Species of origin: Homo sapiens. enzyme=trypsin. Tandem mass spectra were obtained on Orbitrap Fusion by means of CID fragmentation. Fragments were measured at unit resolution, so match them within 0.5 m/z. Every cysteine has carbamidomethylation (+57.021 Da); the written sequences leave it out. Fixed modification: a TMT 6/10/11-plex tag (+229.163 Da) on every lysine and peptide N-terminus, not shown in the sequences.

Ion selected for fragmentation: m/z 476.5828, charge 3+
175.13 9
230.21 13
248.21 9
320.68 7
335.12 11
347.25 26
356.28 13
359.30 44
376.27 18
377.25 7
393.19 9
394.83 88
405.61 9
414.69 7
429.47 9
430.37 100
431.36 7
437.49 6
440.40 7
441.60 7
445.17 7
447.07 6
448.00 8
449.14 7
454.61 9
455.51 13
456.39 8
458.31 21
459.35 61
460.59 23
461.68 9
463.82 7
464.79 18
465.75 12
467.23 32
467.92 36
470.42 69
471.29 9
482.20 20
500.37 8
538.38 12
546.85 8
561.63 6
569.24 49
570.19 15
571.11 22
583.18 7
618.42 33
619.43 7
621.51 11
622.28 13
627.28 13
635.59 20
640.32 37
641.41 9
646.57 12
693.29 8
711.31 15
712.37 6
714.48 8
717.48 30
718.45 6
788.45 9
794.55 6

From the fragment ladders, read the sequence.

The 3+ precursor ion, m/z 476.5828, has neutral mass 1426.727 Da.

y series, C-terminal residue first, counted from water plus a proton (19.018):
y1 175.13: +156.11 = R
y2 335.12: +159.99 = C(+57.02)
y3 482.20: +147.08 = F
y4 569.24: +87.04 = S
y5 640.32: +71.08 = A
y6 711.31: +70.99 = A
MH+ exceeds the last y ion by 716.42, corresponding to an unassigned stretch

b ladder, starting at 1.007 for a proton, read from the N-terminus:
b ion 618.42: +617.41 = an unassigned stretch
b ion 717.48: +99.06 = V
b ion 788.45: +70.97 = A

Partial sequence: <gap 617.41>VAASFCR.

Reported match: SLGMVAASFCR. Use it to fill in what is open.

617.41: (+229.16)-SLGM, 617.341 by calculation
Peptide mass: 1426.726 Da (calculated).

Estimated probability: 99%
Marked peaks: b7++ or b2+ (430.37), b6++ (394.83), a3+ (459.35), y4+ (569.24), b5++ (359.30), y5+ (640.32), b4+ (618.42), b5+ (717.48), y3+ (482.20), b8-H2O++ (464.79), y4+ M+1 (570.19), y6+ (711.31), b10++ (627.28), y6++ (356.28), y5-H2O+ (622.28), b9-H2O++ (538.38), y2+ (335.12), b6+ (788.45), y5+ M+1 (641.41), y7++ (405.61), y1+ (175.13), b4+ M+1 (619.43), y5++ (320.68), b5+ M+1 (718.45), y6+ M+1 (712.37)